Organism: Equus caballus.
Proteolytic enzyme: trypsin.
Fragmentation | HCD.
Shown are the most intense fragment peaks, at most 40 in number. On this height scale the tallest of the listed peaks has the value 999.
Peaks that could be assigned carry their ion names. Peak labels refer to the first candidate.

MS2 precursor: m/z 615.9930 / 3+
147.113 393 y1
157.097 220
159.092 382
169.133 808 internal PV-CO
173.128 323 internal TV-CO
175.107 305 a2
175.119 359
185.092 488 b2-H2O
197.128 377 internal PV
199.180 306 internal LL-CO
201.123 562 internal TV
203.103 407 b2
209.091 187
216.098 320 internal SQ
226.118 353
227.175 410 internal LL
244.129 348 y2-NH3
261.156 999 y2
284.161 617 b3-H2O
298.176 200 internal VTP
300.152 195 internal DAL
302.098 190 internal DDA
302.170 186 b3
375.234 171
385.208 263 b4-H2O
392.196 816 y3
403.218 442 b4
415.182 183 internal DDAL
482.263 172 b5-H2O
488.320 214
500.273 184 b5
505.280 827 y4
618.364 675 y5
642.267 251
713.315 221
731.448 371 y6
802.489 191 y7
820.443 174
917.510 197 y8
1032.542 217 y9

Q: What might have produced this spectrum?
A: {"TTVTPVSQDDALLLMNK": 0.99}

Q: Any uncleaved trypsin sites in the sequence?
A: No.

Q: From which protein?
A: Vanin 2 (VNN1, A0A5F5Q314), residues 40 to 56; it is shared, with other genes numbering 1.

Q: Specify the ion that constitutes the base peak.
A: It is y2 at m/z 261.156: the last 2 residues (NK), charge 1+.

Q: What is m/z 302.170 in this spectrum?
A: At m/z 302.170 the ion is b3, which denotes the first 3 residues (TTV), charge 1+.